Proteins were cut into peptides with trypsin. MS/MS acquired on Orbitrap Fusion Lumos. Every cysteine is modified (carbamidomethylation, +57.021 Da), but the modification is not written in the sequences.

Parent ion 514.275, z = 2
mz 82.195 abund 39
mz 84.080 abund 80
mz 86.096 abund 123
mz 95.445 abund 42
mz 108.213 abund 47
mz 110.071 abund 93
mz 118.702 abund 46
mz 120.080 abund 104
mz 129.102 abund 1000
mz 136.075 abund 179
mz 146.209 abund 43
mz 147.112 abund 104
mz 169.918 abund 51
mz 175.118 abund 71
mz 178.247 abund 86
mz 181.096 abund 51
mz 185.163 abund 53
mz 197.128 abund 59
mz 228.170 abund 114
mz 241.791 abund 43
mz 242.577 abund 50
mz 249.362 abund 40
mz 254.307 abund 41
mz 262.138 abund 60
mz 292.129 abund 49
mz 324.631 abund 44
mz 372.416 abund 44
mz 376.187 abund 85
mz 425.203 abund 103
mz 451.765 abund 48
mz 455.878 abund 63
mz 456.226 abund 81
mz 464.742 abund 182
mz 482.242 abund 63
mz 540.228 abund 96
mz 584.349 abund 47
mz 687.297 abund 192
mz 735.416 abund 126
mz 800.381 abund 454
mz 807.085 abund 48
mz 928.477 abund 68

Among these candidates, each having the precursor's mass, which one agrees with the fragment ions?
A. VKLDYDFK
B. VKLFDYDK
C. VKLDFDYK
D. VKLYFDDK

B = VKLFDYDK.

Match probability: 0.99
Fragment annotation: Imm-K-NH3 = 84.08, Imm-L/I = 86.10, Imm-F = 120.08, y1-H2O = 129.10, Imm-Y = 136.08, y1 = 147.11, b2 = 228.17, y2 = 262.14, internal LFD = 376.19, y3 = 425.20, y7-NH3^2 = 456.23, y7^2 = 464.74, y4 = 540.23, y5 = 687.30, y6 = 800.38, y7 = 928.48